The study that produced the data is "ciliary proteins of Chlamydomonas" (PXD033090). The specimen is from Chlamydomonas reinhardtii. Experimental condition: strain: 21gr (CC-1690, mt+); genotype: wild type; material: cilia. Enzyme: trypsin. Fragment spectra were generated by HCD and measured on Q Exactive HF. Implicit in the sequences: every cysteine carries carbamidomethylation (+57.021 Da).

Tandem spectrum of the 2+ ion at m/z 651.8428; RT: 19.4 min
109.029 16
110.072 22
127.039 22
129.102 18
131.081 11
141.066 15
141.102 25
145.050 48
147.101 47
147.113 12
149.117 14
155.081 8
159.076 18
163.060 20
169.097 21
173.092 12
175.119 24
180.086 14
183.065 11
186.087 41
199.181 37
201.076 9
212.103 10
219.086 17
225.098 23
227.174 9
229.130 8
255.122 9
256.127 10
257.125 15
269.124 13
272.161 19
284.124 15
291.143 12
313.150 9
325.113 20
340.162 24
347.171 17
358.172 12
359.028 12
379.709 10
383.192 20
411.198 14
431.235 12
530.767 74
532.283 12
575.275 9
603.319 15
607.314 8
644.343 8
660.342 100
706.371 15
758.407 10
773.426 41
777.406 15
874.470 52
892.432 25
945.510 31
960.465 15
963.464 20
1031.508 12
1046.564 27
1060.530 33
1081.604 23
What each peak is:
660.342 y(8)
874.470 y(10)
186.087 b(3)
773.426 y(9)
945.510 y(11)
1046.564 y(12)
340.162 b(5)-18
175.119 y(1)
272.161 internal TLG
257.125 b(4)
603.319 y(7)
411.198 b(6)-18
532.283 y(6)
431.235 y(5)
358.172 b(5)
229.130 a(4)
Ranked matches:
1) GGAATATLGATGAAGR - 99%
Calculated monoisotopic mass: 1301.6688 Da; Share of listed intensity explained: 34%; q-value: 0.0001; Protein match: Uncharacterized protein (CHLRE_14g617250v5, A8HNU2); Residues: 159-174; Taxon: Chlamydomonas reinhardtii; Neutral mass: 1301.671 Da; Order not fixed by the main ion series: G1-A3, G12-G15